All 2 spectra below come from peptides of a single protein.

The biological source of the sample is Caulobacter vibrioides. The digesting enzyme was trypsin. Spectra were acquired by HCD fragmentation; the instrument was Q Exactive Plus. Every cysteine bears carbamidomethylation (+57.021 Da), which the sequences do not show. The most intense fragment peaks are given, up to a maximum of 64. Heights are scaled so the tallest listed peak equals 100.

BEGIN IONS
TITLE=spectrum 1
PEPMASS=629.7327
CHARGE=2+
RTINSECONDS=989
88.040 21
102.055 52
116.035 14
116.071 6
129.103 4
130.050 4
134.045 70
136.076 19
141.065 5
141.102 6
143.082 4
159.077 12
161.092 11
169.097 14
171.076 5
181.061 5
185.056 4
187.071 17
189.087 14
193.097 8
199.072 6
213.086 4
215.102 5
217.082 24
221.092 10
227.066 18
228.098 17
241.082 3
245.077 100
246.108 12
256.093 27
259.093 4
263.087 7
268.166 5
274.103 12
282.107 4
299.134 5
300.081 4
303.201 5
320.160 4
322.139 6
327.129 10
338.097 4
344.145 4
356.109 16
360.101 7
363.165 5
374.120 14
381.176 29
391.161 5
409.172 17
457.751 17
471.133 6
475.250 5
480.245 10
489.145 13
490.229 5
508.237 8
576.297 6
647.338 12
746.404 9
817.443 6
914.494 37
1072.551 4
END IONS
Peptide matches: {"STGYVDEEDED": "99%"}
Peak labels: 134.045 y1+ | 263.087 y2+ | 189.087 b2+ | 246.108 b3+ | 409.172 b4+ | 508.237 b5+ | 116.035 y1-H2O+ | 245.077 y2-H2O+ | 360.101 y3-H2O+ | 489.145 y4-H2O+ | 171.076 b2-H2O+ | 228.098 b3-H2O+ | 391.161 b4-H2O+ | 490.229 b5-H2O+ | 161.092 a2+ | 381.176 a4+ | 480.245 a5+ | 320.160 int(GYV) | 322.139 int(TGY) | 344.145 int(VDE) | 356.109 int(DEE-H2O) | 374.120 int(DEE) | 88.040 immonium D | 102.055 immonium E | 136.076 immonium Y

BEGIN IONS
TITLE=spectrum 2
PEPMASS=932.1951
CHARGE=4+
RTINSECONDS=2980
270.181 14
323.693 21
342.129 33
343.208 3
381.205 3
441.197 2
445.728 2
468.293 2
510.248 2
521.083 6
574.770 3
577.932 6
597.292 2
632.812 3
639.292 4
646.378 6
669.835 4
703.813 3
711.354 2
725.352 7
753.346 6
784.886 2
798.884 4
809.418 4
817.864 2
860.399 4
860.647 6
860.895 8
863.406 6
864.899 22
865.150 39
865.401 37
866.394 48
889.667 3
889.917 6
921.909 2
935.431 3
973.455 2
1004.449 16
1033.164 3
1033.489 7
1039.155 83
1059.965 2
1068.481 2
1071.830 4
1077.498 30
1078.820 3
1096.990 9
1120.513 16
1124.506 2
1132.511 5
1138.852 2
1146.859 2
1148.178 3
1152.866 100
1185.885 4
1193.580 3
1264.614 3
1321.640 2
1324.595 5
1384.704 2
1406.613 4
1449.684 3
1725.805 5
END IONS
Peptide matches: {"GIVPEDPTLRPASEAGQFEPEVEEEEEDFRAPR": "99%"}
Peak labels: 343.208 y3+ | 646.378 y5+ | 323.693 y5++ | 381.205 y6++ | 445.728 y7++ | 510.248 y8++ | 574.770 y9++ | 639.292 y10++ | 1406.613 y11+ | 703.813 y11++ | 753.346 y12++ | 817.864 y13++ | 866.394 y14++ | 577.932 y14+++ | 1004.449 y16++ | 1068.481 y17++ | 1096.990 y18++ | 1132.511 y19++ | 1324.595 y23++ | 935.431 y24+++ | 1039.155 y27+++ | 1077.498 y28+++ | 1120.513 y29+++ | 1152.866 y30+++ | 864.899 y30++++ | 1185.885 y31+++ | 889.667 y31++++ | 270.181 b3+ | 921.909 y15-H2O++ | 1059.965 y17-NH3++ | 342.129 int(PED) | 441.197 int(VPED) | 468.293 int(PTLR) | 865.150 y30++++ isotope | 865.401 y30++++ 2nd isotope | 889.917 y31++++ isotope

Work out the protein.
Conserved hypothetical cytosolic protein (CCNA_03401, A0A0H3CET9).

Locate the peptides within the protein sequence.
GIVPEDPTLRPASEAGQFEPEVEEEEEDFRAPR (183-215), STGYVDEEDED (227-237).

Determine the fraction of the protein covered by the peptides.
44 of 237 residues, which is 19%.